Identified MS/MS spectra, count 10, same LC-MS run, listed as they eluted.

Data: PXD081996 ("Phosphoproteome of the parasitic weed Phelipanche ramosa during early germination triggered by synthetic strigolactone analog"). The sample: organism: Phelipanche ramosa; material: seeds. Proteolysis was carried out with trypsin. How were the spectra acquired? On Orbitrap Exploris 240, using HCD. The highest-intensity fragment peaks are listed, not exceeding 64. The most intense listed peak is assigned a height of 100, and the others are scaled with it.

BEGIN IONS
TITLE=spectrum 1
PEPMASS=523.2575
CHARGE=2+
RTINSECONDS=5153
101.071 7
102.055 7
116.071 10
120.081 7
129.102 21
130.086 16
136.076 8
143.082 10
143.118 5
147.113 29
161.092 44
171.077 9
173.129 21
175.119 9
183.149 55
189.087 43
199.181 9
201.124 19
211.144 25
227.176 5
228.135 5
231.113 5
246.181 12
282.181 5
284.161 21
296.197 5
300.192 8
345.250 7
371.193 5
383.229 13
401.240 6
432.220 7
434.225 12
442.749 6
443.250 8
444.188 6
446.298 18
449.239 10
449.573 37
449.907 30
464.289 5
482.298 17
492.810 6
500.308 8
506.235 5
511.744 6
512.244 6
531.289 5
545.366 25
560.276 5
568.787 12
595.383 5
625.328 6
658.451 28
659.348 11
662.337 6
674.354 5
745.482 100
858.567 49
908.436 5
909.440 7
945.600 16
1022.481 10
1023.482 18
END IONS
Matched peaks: y1 = 175.119, y4 = 432.220, y5 = 531.289, y7 = 659.348, b4 = 444.188, a2 = 231.113, imm Q = 101.071, imm F = 120.081
Peptide candidates:
#1 (-17.03)-QFQGAVDAAR (90%)
Formula: C45H68N14O15
Order taken from the database: Q1-Q3, D7-A9

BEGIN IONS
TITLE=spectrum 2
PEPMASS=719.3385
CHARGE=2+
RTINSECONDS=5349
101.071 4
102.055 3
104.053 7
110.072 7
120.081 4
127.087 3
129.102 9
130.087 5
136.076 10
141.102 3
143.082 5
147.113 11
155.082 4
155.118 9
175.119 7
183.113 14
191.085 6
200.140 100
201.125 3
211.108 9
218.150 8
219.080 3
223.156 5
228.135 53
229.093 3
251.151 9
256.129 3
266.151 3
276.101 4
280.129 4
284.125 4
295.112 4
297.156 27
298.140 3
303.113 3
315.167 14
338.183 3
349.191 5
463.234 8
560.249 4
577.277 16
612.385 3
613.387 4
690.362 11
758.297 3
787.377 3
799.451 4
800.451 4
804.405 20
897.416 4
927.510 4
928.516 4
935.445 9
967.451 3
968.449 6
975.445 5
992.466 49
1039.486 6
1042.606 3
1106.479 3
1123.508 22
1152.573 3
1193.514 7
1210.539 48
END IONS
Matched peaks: y1 = 147.113, y2 = 218.150, y3 = 349.191, y4 = 463.234, y5 = 577.277, y6 = 690.362, y7 = 804.405, y8 = 935.445, y9 = 992.466, y10 = 1123.508, y11 = 1210.539, b2 = 228.135, b3 = 315.167, b9 = 975.445, y1-H2O = 129.102, y1-NH3 = 130.087, y2-NH3 = 201.125, y5-NH3 = 560.249, y7-NH3 = 787.377, y10-NH3 = 1106.479, y11-NH3 = 1193.514, b2-NH3 = 211.108, b3-H2O = 297.156, b3-NH3 = 298.140, a2 = 200.140, internal SM-CO = 191.085, internal SM = 219.080, internal NN = 229.093, internal SMG = 276.101, internal GMN = 303.113, imm M = 104.053
Peptide candidates:
#1 NLSMGMNLNNMAK (99%)
Formula: C57H100N18O19S3
Order taken from the database: N1-L2

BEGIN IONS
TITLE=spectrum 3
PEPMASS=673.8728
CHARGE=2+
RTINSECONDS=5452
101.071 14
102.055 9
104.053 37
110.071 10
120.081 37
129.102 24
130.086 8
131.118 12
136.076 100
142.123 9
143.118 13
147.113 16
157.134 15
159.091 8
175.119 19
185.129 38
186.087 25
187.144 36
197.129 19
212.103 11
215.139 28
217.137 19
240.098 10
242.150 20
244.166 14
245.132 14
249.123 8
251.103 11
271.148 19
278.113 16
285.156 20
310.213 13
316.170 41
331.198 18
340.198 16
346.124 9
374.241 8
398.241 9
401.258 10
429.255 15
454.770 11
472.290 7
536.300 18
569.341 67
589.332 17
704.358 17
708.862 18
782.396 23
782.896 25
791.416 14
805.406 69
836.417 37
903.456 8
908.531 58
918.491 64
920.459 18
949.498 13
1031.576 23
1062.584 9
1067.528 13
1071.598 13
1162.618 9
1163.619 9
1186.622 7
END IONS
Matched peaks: y1 = 147.113, y3 = 374.241, y5 = 589.332, y6 = 704.358, y7 = 805.406, y8 = 918.491, y9 = 1031.576, y10 = 1162.618, b2 = 185.129, b3 = 316.170, b4 = 429.255, y1-H2O = 129.102, y1-NH3 = 130.086, a2 = 157.134, a4 = 401.258, imm Q = 101.071, imm M = 104.053, y10 M+1 = 1163.619
Peptide candidates:
#1 LAMLLTDSQNIK (99%)
Formula: C58H103N15O19S
Order taken from the database: L1-A2, S8-Q9, N10-I11
Probably co-isolated: LTLQFTEDYPNKPPTVR, 3+, precursor 673.69. Ions: y1 = 175.119, b2 = 215.139, y4 = 472.290, y5 = 569.341, y8 = 908.531, y9 = 1071.598, y10 = 1186.622

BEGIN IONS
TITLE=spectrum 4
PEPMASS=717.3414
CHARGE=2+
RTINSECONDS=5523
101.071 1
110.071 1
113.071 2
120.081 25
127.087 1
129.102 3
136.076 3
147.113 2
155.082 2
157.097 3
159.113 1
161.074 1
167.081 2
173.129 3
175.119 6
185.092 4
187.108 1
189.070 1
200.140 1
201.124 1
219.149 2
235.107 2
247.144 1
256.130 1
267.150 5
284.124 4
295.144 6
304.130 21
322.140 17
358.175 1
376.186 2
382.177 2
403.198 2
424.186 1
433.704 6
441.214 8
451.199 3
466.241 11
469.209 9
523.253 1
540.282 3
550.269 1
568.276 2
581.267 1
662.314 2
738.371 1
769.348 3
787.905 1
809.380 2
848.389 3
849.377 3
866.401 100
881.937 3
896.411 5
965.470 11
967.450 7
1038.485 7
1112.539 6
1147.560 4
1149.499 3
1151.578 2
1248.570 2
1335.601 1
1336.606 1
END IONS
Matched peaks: y1 = 175.119, y4 = 466.241, y5 = 581.267, y7 = 769.348, y8 = 866.401, y8++ = 433.704, y9 = 965.470, y10 = 1112.539, b3 = 322.140, b4 = 469.209, b5 = 568.276, y8-H2O = 848.389, y8-NH3 = 849.377, b3-H2O = 304.130, b4-H2O = 451.199, b5-H2O = 550.269, a4 = 441.214, a5 = 540.282, internal PS-CO = 157.097, internal PS-H2O = 167.081, internal PS = 185.092, internal FV-CO = 219.149, internal SF = 235.107, internal FV = 247.144, internal FF-CO = 267.150, internal FF = 295.144, internal SFF = 382.177, imm F = 120.081, imm Y = 136.076
Peptide candidates:
#1 SSFFVPSTDGYAR (99%)
Formula: C65H92N16O21
Order taken from the database: S1-F3, S7-T8, G10-A12

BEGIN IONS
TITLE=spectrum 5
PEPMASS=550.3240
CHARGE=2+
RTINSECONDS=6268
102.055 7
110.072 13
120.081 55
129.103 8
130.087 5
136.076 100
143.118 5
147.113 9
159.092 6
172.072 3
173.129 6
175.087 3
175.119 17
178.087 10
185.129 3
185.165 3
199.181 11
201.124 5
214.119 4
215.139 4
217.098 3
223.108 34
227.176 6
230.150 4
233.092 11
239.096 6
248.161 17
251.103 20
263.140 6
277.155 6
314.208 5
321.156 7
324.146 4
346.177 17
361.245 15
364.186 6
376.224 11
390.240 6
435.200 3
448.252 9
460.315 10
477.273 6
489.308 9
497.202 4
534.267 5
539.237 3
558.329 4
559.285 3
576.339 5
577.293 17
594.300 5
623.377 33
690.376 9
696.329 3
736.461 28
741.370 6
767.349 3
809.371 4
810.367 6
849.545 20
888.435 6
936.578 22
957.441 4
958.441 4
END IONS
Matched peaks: y1 = 147.113, y2 = 248.161, y3 = 361.245, y4 = 460.315, y5 = 623.377, y6 = 736.461, y7 = 849.545, y8 = 936.578, b2 = 251.103, b3 = 364.186, b4 = 477.273, y1-H2O = 129.103, y1-NH3 = 130.087, y2-H2O = 230.150, b2-H2O = 233.092, b3-H2O = 346.177, a2 = 223.108, internal SL-CO = 173.129, internal LI-CO = 199.181, internal SL = 201.124, internal IT = 215.139, internal LI = 227.176, internal YV = 263.140, internal IY = 277.155, internal SLI = 314.208, internal IYV = 376.224, internal LIY = 390.240, internal LIYV = 489.308, imm Y = 136.076
Peptide candidates:
#1 YSLIYVITK (99%)
Formula: C54H86N10O14
Order taken from the database: none

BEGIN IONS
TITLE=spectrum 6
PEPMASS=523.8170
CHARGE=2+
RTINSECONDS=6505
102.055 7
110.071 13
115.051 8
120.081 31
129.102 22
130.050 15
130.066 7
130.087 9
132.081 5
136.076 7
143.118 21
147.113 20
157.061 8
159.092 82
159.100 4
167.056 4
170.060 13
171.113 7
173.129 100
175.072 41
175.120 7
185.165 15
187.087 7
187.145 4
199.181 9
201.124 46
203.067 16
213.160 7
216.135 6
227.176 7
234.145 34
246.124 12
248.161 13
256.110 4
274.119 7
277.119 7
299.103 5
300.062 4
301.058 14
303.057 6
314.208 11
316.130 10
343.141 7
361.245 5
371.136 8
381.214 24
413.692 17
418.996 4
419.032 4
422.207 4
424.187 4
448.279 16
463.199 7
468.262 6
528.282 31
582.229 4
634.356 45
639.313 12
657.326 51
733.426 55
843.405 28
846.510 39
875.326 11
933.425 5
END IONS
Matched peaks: y1 = 147.113, y2 = 248.161, y3 = 361.245, y4 = 448.279, y5 = 634.356, y6 = 733.426, y7 = 846.510, b2 = 201.124, b3 = 314.208, y1-H2O = 129.102, y1-NH3 = 130.087, a2 = 173.129, internal IV-CO = 185.165, internal II-CO = 199.181, internal IV = 213.160, internal II = 227.176, internal WS-CO = 246.124, internal WS-H2O = 256.110, internal WS = 274.119, imm W = 159.092
Peptide candidates:
#1 SIIVWSLTK (99%)
Formula: C50H83N11O13
Order taken from the database: S1-I2

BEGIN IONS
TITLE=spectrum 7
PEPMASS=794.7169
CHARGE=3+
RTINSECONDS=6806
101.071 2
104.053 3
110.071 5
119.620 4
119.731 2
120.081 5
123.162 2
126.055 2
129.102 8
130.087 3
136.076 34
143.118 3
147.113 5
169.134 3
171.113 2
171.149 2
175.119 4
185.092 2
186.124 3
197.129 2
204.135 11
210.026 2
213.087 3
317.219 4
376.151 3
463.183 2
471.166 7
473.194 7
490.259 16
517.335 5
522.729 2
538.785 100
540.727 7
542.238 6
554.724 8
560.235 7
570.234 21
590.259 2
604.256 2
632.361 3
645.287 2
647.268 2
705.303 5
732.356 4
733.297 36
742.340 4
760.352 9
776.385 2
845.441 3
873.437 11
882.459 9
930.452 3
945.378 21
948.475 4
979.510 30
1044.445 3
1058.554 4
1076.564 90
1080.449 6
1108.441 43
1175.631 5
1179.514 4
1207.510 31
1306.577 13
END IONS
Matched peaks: y1 = 147.113, y2 = 204.135, y3 = 317.219, y5 = 517.335, y6 = 632.361, y8 = 882.459, y9 = 979.510, y9++ = 490.259, y10 = 1076.564, y10++ = 538.785, y11 = 1175.631, b4 = 471.166, b5 = 570.234, b6 = 733.297, b8 = 945.378, b8++ = 473.194, b9 = 1108.441, b9++ = 554.724, b10 = 1207.510, b10++ = 604.256, b11 = 1306.577, y1-H2O = 129.102, y1-NH3 = 130.087, y2-H2O = 186.124, y10-H2O = 1058.554, a5 = 542.238, a6 = 705.303, a9 = 1080.449, a10 = 1179.514, internal LG-CO = 143.118, internal VP-CO = 169.134, internal LG = 171.113, internal PS = 185.092, internal VP = 197.129, internal PD = 213.087, internal YPD = 376.151, internal PSYD = 463.183, internal PPSYD = 560.235, internal PPSYDS = 647.268, imm M = 104.053, imm H = 110.071, imm Y = 136.076
Peptide candidates:
#1 MDSHVYPDYVVPPSYDSLLGK (99%)
Formula: C109H160N24O34S
Order taken from the database: M1-H4, P7-D8, S14-Y15, S17-L18

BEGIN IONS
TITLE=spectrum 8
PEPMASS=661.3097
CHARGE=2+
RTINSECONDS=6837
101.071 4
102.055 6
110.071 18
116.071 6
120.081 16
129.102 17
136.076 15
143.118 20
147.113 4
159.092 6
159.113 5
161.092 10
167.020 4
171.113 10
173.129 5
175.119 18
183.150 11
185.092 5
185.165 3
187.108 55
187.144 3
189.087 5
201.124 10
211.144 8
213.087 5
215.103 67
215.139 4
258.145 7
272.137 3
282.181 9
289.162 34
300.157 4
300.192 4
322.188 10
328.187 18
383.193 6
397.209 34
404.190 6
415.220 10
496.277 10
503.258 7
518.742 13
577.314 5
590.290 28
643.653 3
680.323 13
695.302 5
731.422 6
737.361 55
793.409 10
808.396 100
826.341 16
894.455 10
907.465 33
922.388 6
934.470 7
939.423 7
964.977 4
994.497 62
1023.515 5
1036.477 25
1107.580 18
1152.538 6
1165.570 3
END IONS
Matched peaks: y1 = 175.119, y2 = 322.188, y5 = 695.302, y6 = 826.341, y7 = 939.423, y8 = 1036.477, y8++ = 518.742, b4 = 383.193, b5 = 496.277, a3 = 258.145, imm E = 102.055, imm F = 120.081
Peptide candidates:
#1 DGLPLMEEDFR (90%)
Formula: C57H88N14O20S
Order taken from the database: D1-L3, E7-D9
Probably co-isolated: DVLSVAFSVDNR, 2+, precursor 661.34. Ions: b2 = 215.103, y2 = 289.162, b3 = 328.187, y3 = 404.190, b4 = 415.220, y4 = 503.258, y5 = 590.290, y6 = 737.361, y7 = 808.396, y8 = 907.465, y9 = 994.497, y10 = 1107.580

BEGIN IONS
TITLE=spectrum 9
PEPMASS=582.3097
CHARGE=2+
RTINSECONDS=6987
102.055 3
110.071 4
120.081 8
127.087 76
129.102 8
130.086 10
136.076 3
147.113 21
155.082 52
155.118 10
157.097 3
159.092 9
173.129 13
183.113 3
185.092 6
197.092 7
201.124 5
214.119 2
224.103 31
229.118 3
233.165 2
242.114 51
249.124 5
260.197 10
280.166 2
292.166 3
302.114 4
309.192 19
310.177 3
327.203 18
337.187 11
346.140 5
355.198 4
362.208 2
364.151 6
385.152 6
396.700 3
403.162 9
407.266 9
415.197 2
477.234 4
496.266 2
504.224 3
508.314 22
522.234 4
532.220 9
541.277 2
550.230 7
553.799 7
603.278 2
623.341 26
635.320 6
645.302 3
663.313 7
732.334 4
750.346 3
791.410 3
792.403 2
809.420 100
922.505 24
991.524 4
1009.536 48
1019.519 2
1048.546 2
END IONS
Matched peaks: y1 = 147.113, y2 = 260.197, y3 = 407.266, y4 = 508.314, y5 = 623.341, y6 = 809.420, y7 = 922.505, y8 = 1009.536, y9++ = 553.799, b2 = 155.082, b3 = 242.114, b4 = 355.198, b5 = 541.277, y1-H2O = 129.102, y1-NH3 = 130.086, y6-H2O = 791.410, y6-NH3++ = 396.700, y8-H2O = 991.524, y8-H2O++ = 496.266, b3-H2O = 224.103, b4-H2O = 337.187, a2 = 127.087, a3 = 214.119, a4 = 327.203, internal PS-CO = 157.097, internal SI-CO = 173.129, internal SI-H2O = 183.113, internal PS = 185.092, internal SI = 201.124, internal TF = 249.124, internal WD = 302.114, internal DTF-H2O = 346.140, internal TFL = 362.208, internal DTF = 364.151, internal WDT-H2O = 385.152, internal WDT = 403.162, internal IWD = 415.197, internal DTFL = 477.234, internal WDTF = 550.230, imm F = 120.081, imm W = 159.092
Peptide candidates:
#1 GPSIWDTFLK (99%)
Formula: C56H82N12O15
Order taken from the database: none

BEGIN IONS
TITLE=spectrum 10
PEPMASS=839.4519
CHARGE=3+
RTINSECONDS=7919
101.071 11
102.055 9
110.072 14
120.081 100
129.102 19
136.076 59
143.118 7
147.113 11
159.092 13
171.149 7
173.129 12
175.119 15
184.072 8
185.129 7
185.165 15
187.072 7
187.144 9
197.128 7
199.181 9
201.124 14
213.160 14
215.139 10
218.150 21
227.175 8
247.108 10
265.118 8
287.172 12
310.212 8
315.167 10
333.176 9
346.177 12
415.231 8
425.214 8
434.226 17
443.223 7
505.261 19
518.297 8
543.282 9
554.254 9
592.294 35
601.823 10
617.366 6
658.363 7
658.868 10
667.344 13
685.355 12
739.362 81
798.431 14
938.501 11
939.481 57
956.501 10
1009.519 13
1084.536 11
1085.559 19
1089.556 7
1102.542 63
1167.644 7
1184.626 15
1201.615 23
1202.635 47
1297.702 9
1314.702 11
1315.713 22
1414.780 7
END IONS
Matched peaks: y1 = 147.113, y2 = 218.150, y3 = 333.176, y4 = 434.226, y5 = 505.261, y6 = 592.294, y7 = 739.362, y9 = 939.481, y10 = 1102.542, y11 = 1201.615, y12 = 1314.702, b4 = 315.167, b6 = 443.223, b8 = 685.355, b9 = 798.431, b11 = 956.501, b13 = 1202.635, b14 = 1315.713, b15 = 1414.780, y1-H2O = 129.102, y2-NH3 = 201.124, y10-H2O = 1084.536, b3-H2O = 184.072, b6-H2O = 425.214, b7-H2O = 554.254, b8-H2O = 667.344, b11-H2O = 938.501, b12-H2O = 1085.559, b13-H2O = 1184.626, b14-H2O = 1297.702, a4 = 287.172, a6 = 415.231, internal VL-CO = 185.165, internal DA = 187.072, internal II-CO = 199.181, internal VL = 213.160, internal II = 227.175, internal YT-H2O = 247.108, internal YT = 265.118, imm E = 102.055, imm F = 120.081, imm Y = 136.076
Peptide candidates:
#1 GSGLGAEIIGTFVLVYTVFSATDAK (99%)
Formula: C116H182N26O36
Order taken from the database: G1-L4, G5-A6, E7-I8, G10-T11, F12-V13, T17-V18